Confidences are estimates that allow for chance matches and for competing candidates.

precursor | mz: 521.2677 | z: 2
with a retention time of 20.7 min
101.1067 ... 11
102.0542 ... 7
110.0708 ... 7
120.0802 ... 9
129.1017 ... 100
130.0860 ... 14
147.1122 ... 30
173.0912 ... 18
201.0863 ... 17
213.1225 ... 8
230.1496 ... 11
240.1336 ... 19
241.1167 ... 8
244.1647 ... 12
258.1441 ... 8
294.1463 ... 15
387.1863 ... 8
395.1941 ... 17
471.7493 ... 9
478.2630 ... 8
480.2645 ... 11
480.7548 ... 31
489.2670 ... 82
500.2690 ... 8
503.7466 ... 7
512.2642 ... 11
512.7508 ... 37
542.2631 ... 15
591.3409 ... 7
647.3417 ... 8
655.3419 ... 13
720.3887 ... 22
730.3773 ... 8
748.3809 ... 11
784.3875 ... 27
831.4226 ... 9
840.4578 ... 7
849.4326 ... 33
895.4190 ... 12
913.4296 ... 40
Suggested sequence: KEELFTM(ox)K - 99%
Calculated mass: 1040.5212 Da
Precursor mass error: -0.4 ppm
Backbone bonds with an ion: 7 of 7
Measured neutral mass: 1040.521 Da
Residues whose order the peaks leave open: none
Fragment ions:
ion	m/z
y(1)-H2O	129.1017
p-CH4SO++	489.2670
y(7)	913.4296
p-NH3++	512.7508
y(7)-CH4SO	849.4326
y(1)	147.1122
y(6)	784.3875
a(6)	720.3887
b(2)-H2O	240.1336
y(3)	395.1941
y(2)	294.1463
y(4)	542.2631
y(1)-NH3	130.0860
y(5)	655.3419
b(7)	895.4190
a(1)	101.1067
p-H2O++	512.2642
b(6)	748.3809
a(2)	230.1496
b(7)-CH4SO	831.4226
F immonium	120.0802
b(2)	258.1441
b(5)	647.3417
b(4)	500.2690
b(2)-NH3	241.1167
b(6)-H2O	730.3773
y(4)-CH4SO	478.2630
b(3)	387.1863
E immonium	102.0542

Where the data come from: The sample analysed here came from Homo sapiens. The digest was prepared with trypsin. Frag. method: HCD.